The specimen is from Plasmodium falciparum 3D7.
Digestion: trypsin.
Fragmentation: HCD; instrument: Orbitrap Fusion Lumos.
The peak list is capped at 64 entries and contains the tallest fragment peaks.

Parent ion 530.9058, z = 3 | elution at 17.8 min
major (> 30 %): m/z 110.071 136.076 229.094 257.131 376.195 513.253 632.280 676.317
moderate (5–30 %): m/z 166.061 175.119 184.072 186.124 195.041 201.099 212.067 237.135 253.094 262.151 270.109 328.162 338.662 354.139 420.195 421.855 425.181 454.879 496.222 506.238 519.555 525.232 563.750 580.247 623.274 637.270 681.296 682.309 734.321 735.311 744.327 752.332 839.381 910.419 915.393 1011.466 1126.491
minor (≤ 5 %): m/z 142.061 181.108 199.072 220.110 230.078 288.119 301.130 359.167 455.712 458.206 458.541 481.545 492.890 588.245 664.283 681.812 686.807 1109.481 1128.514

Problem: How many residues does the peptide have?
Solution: 13 residues long.

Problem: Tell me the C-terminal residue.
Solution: Arginine, written R.

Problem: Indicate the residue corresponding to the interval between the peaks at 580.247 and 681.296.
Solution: The residue mass of threonine (T) is 101.048, which matches the gap of 101.049.

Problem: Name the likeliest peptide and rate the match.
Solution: NNVHDTAYYHNSR
Estimated confidence: firm
Alternatives: nothing close

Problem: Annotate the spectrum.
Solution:
  136.076 Y immonium
  110.071 H immonium
  513.253 y4
  229.094 b2
  676.317 y5
  632.280 y10^2+
  376.195 y3
  257.131 y4^2+
  253.094 int(HD)
  1126.491 y9
  421.855 y10^3+
  1011.466 y8
  839.381 y6
  212.067 b2-17
  496.222 y4-17
  752.332 b7
  338.662 y5^2+
  563.750 y9^2+
  910.419 y7
  420.195 y6^2+
  262.151 y2
  425.181 int(HDTA)
  525.232 precursor-17^3+
  623.274 y10-18^2+
  175.119 y1
  915.393 b8
  328.162 b3
  201.099 a2
  735.311 b7-17
  237.135 int(VH)
  734.321 b7-18
  506.238 y8^2+
  454.879 y11^3+
  681.296 b6
  270.109 int(DTA-18)
  580.247 b5
  682.309 y11^2+ M+1
  354.139 int(HDT)
  455.712 y7^2+
  359.167 y3-17
  458.206 b8^2+
  681.812 y11^2+
  492.890 y12^3+
  288.119 int(DTA)
  301.130 int(YH)